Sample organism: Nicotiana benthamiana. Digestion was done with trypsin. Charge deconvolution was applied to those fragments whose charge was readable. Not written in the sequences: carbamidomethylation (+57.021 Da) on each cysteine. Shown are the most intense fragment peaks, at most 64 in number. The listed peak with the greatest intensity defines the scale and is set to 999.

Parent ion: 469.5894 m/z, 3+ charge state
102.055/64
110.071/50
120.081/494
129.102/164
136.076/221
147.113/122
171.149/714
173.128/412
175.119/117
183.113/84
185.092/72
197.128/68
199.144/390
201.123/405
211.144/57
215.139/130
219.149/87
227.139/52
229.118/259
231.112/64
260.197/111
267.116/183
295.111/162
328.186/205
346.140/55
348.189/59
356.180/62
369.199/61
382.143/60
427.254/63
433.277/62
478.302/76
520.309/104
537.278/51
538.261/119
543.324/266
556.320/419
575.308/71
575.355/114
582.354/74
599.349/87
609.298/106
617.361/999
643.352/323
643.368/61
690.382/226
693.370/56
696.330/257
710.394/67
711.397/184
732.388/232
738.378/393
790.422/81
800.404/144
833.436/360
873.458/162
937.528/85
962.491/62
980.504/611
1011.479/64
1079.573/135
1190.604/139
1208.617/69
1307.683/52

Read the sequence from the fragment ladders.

The 3+ precursor ion, m/z 469.5894, has neutral mass 1405.746 Da.

With water plus a proton (19.018) as the starting point, the y ladder from the C-terminus reads:
y1 147.113: +128.095 = K
y ion 433.277: +286.164 = an unresolved gap
y ion 520.309: +87.032 = S
y ion 617.361: +97.052 = P
y ion 732.388: +115.027 = D
y ion 833.436: +101.048 = T
y ion 980.504: +147.068 = F
y ion 1079.573: +99.069 = V
y ion 1208.617: +129.044 = E
y ion 1307.683: +99.066 = V
Mass difference, last y ion to MH+: 99.07 = V

b series, N-terminal residue first, counted from a proton (1.007):
b2 199.144: +198.137 = a mass that would fit V + V
b3 328.186: +129.042 = E
b4 427.254: +99.068 = V

Together the steps give VVEVFTDPS<gap 286.164>K, with each open stretch written as its mass.

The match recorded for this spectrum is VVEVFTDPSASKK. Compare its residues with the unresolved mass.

286.164 Da is ASK, whose residues add up to 286.164.
Peptide mass: 1405.745 Da (calculated).

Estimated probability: 0.99
Peak assignments: 102.055 [imm E], 120.081 [imm F], 129.102 [y1-H2O+], 147.113 [y1+], 171.149 [a2+], 185.092 [PS internal], 199.144 [b2+], 201.123 [VE-CO internal], 229.118 [VE internal], 328.186 [b3+], 348.189 [VFT internal], 427.254 [b4+], 433.277 [y4+], 520.309 [y5+], 599.349 [y6-H2O+], 617.361 [y6+], 732.388 [y7+], 833.436 [y8+], 962.491 [y9-H2O+], 980.504 [y9+], 1079.573 [y10+], 1190.604 [y11-H2O+], 1208.617 [y11+], 1307.683 [y12+]